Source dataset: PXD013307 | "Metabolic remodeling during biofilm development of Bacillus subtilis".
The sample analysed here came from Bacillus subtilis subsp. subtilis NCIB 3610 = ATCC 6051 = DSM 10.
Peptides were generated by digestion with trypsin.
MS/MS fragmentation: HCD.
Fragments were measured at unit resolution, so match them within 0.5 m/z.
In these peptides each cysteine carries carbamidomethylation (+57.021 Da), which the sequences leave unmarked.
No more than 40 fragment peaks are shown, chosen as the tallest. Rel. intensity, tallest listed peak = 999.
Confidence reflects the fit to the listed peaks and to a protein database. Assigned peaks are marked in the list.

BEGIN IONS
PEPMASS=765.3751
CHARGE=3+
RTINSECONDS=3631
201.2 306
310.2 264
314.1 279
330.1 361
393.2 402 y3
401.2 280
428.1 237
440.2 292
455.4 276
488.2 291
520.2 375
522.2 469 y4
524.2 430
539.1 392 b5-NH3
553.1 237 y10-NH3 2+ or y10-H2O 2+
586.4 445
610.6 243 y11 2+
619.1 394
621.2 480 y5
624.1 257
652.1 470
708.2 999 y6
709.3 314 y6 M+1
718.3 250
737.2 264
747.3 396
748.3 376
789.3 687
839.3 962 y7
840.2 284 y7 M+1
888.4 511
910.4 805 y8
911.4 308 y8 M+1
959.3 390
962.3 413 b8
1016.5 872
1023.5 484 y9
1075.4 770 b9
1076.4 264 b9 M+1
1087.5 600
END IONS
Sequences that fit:
#1 (-17.03)-QDLSEKYDIPVLAMSVESMR [very strong]
Formula: C99H160N24O34S2
Explained intensity: 46%
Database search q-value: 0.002
Protein's organism: Bacillus subtilis